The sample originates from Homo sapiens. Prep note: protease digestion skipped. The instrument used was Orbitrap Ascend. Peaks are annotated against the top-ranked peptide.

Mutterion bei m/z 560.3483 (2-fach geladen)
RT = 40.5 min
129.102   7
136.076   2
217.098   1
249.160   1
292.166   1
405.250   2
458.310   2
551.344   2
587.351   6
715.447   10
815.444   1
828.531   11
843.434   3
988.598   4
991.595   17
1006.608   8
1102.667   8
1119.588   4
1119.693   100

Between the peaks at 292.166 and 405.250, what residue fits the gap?
A gap of 113.084 fits leucine or isoleucine (L/I), residue mass 113.084.

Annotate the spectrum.
ion	m/z
imm. Y	136.076
b2	292.166
b3	405.250
y4	458.310
precursor-H2O++	551.344
y5	587.351
y6	715.447
y7	828.531
b8	988.598
y8	991.595
precursor	1119.693

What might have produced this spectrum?
KYIKEAVRL (confidence 85%); KYLKEIRAV (confidence 15%)
The evidence is split between these peptides.

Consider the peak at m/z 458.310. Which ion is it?
The peak at m/z 458.310 comes from y4, that is, the last 4 residues (AVRL), charge 1+.